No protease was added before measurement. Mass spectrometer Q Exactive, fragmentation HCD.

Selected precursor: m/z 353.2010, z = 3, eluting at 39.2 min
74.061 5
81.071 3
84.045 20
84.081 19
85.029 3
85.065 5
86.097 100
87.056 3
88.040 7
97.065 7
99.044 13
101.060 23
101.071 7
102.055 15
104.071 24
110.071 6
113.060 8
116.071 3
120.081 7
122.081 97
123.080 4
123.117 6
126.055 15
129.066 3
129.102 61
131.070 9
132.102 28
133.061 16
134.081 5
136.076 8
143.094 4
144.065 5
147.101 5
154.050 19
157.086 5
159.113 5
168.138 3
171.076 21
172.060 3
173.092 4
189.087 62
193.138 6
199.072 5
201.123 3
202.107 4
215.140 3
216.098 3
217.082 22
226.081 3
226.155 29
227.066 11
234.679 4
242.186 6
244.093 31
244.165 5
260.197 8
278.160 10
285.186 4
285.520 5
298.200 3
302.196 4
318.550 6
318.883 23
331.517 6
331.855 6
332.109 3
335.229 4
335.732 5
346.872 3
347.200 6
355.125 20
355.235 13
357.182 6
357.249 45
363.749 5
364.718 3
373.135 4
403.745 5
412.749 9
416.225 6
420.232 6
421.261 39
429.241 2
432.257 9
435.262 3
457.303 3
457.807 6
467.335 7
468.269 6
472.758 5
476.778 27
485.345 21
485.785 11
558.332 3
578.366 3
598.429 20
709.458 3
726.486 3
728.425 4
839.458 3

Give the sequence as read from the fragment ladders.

The neutral mass is 1056.581 Da for the 3+ precursor at m/z 353.2010.

The y-ion series, read from the C-terminus, with a start of 19.018 (water plus a proton):
y1 132.102: +113.084 = L/I
y2 260.197: +128.095 = K
y3 357.249: +97.052 = P
y4 485.345: +128.096 = K
y5 598.429: +113.084 = L/I
y6 726.486: +128.057 = Q
Remaining mass between the last y ion and MH+: 331.10 = a stretch that the mass alone does not identify

b ladder, read from the N-terminal end, beginning with a proton (1.007):
b2 217.082: +216.075 = a mass that would fit C + L/I, or D + T, or E + S
b3 332.109: +115.027 = D

Reading, N- to C-terminus: [216.075]DQLKPKL (unresolved stretches are given as masses). L = Leu or Ile.

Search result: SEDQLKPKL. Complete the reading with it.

216.075 Da is SE, whose residues add up to 216.075.
Calculated mass 1056.582 Da; observed 1056.581 Da.

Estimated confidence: 99%
Annotation:
84.05,immonium E-H2O
84.08,immonium K-NH3
86.10,immonium L/I
88.04,immonium D
101.07,immonium Q
102.06,immonium E
132.10,y1
189.09,a2
199.07,b2-H2O
217.08,b2
242.19,y2-H2O
260.20,y2
332.11,b3
347.20,precursor-H2O+++
355.13,int. EDQ-H2O
355.24,y6-NH3++
357.25,y3
363.75,y6++
373.14,int. EDQ
412.75,y7-NH3++
421.26,y7++
467.34,y4-H2O
476.78,y8-H2O++
485.35,y4
485.79,y8++
598.43,y5
709.46,y6-NH3
726.49,y6